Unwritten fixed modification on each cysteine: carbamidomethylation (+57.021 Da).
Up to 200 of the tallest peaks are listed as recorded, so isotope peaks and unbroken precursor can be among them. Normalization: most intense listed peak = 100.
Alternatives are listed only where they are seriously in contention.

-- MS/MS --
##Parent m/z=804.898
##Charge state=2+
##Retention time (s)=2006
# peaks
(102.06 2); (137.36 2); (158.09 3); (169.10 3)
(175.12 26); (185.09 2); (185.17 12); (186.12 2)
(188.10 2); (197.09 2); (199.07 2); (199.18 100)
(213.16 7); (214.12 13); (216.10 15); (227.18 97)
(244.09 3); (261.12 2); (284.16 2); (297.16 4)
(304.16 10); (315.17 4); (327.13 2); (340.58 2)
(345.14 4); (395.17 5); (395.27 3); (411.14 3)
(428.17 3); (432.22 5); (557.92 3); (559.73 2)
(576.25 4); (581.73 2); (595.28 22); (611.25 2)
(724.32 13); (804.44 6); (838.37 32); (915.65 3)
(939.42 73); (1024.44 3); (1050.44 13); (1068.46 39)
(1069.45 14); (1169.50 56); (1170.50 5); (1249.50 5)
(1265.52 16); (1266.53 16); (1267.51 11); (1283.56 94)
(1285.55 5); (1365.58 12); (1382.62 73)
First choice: ILVNTETNEYQER (prob. 0.99)
PTMs: none
Molecular formula: C68H109N19O26
Calculated mass: 1607.7791 Da
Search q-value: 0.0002
Protein match: Elongation factor P (efp, S6A0Q8)
Stretches of unproven order: none
Interpreted peaks: 102.06 [E immonium]; 158.09 [y1-NH3]; 175.12 [y1]; 185.17 [internal LV-CO]; 186.12 [internal VN-CO]; 188.10 [internal NT-CO]; 199.18 [a2]; 213.16 [internal LV]; 214.12 [internal VN]; 216.10 [internal NT]; 227.18 [b2]; 244.09 [internal NE]; 297.16 [internal VNT-H2O]; 304.16 [y2]; 315.17 [internal VNT]; 327.13 [internal NTE-H2O]; 345.14 [internal NTE]; 432.22 [y3]; 576.25 [y9-H2O^2]; 595.28 [y4]; 724.32 [y5]; 838.37 [y6]; 939.42 [y7]; 1050.44 [y8-H2O]; 1068.46 [y8]; 1169.50 [y9]; 1170.50 [y9 isotope]; 1265.52 [y10-H2O]; 1266.53 [y10-H2O isotope]; 1283.56 [y10]; 1365.58 [y11-NH3]; 1382.62 [y11]

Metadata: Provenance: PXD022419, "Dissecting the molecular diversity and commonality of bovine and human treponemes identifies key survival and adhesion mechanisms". For digestion, trypsin was used. The spectra were recorded on Q Exactive.